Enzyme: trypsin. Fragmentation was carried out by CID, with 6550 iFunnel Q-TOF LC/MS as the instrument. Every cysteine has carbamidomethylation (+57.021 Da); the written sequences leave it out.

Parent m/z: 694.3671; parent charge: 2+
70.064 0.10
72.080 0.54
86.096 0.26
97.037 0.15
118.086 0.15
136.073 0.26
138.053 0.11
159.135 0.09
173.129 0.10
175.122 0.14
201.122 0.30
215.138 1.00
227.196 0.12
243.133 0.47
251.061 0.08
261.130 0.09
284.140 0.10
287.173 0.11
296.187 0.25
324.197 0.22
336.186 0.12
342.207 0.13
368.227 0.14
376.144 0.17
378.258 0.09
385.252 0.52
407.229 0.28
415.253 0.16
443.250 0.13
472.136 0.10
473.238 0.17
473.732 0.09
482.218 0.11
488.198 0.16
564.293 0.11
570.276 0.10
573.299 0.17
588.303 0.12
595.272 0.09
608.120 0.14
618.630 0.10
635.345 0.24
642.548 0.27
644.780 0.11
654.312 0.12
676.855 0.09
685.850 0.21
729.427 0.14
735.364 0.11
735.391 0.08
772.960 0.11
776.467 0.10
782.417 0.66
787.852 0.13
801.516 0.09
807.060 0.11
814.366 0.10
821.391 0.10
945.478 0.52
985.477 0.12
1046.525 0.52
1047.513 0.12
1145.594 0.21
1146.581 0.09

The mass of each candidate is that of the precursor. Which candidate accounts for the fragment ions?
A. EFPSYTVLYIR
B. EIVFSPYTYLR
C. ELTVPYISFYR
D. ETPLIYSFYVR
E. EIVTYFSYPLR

Pick E, EIVTYFSYPLR.

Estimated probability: 0.99
What each peak is:
| m/z | ion |
|---|---|
| 70.06 | immonium P |
| 72.08 | immonium V |
| 86.10 | immonium L/I |
| 136.07 | immonium Y |
| 173.13 | VT-CO internal |
| 175.12 | y1 |
| 201.12 | VT internal |
| 215.14 | a2 |
| 243.13 | b2 |
| 324.20 | b3-H2O |
| 342.21 | b3 |
| 368.23 | y3-NH3 |
| 385.25 | y3 |
| 415.25 | a4 |
| 443.25 | b4 |
| 473.24 | y7++ |
| 564.29 | y9-H2O++ |
| 573.30 | y9++ |
| 588.30 | b5-H2O |
| 635.35 | y5 |
| 685.85 | prec-NH3++ |
| 735.36 | b6-H2O |
| 782.42 | y6 |
| 945.48 | y7 |
| 985.48 | b8-H2O |
| 1046.53 | y8 |
| 1145.59 | y9 |